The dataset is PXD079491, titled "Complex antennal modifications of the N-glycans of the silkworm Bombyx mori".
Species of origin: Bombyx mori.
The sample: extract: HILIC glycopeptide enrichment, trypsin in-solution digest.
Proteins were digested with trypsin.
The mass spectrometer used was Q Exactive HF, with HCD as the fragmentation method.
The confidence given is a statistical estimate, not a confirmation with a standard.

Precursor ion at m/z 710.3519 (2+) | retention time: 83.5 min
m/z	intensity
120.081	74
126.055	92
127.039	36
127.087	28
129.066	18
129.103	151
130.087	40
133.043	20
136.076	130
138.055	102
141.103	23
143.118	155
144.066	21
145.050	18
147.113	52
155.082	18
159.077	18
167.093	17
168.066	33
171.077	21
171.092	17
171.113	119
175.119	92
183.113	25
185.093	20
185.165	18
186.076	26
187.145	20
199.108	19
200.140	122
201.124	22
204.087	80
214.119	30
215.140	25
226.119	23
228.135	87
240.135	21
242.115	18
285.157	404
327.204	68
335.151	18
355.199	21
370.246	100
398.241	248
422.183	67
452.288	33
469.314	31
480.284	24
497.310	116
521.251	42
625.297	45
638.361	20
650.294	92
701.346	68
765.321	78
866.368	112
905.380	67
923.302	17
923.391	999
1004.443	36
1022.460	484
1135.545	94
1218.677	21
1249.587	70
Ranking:
1) AVNLVGTDEVSC(cam)R - confident, 99%
Modifications: carbamidomethylation on C12
Mass error: +4.8 ppm
Share of listed intensity explained: 75%
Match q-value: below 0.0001
Species: Bombyx mori
Order not shown by the fragments: A1-V2
Annotated peaks: 133.043 is Imm-C(cam); 143.118 is a2; 159.077 is GT internal; 171.113 is b2; 175.119 is y1; 200.140 is NL-CO internal; 214.119 is VN internal; 228.135 is NL internal; 285.157 is b3; 327.204 is VNL internal; 335.151 is y2; 370.246 is a4; 398.241 is b4; 422.183 is y3; 469.314 is a5; 480.284 is b5-NH3; 497.310 is b5; 521.251 is y4; 625.297 is y11^2; 650.294 is y5; 701.346 is prec-H2O^2; 765.321 is y6; 866.368 is y7; 905.380 is y8-H2O; 923.391 is y8; 1004.443 is y9-H2O; 1022.460 is y9; 1135.545 is y10; 1249.587 is y11